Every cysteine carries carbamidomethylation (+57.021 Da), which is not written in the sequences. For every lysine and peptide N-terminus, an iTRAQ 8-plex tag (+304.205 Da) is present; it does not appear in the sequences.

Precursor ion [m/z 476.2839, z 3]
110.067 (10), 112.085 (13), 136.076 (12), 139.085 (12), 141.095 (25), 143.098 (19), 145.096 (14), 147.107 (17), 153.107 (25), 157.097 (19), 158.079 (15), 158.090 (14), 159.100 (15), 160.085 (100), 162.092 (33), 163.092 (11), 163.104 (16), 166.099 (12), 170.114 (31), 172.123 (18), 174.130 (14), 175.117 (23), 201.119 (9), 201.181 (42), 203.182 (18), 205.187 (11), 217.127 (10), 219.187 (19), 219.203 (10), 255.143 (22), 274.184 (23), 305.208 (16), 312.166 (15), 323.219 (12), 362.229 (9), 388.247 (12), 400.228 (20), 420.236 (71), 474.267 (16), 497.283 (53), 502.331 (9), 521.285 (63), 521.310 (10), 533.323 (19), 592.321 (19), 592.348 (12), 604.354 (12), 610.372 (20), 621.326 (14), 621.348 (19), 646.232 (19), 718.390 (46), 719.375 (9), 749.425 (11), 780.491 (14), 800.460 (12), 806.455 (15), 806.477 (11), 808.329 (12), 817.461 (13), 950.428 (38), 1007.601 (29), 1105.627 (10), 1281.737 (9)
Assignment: DLAGRLPAGPR
Match confidence: confident, 99%
Modified residues: only the fixed ones
Formula: C55[13C]7H107N20[15N]O17
Theoretical neutral mass: 1425.8359 Da
Cleavages seen: 7 of 10
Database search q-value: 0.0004
Source protein: Prohibitin-2 (Phb2, O35129)
Species: Mus musculus
Assigned peaks: 112.085 is imm. R-NH3 | 158.090 is y1-NH3 | 175.117 is y1 | 255.143 is y2-NH3 | 305.208 is cleaved tag | 312.166 is y3-NH3 | 400.228 is y4 | 420.236 is b1 | 497.283 is y5 | 533.323 is b2 | 604.354 is b3 | 610.372 is y6 | 749.425 is y7-NH3 | 800.460 is b5-NH3 | 806.455 is y8-NH3 | 817.461 is b5 | 1007.601 is y10

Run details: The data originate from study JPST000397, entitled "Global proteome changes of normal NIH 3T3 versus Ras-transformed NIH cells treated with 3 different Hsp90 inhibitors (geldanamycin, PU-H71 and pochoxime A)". The specimen is from Mus musculus. enzyme=trypsin. Acquisition was done on TripleTOF 5600.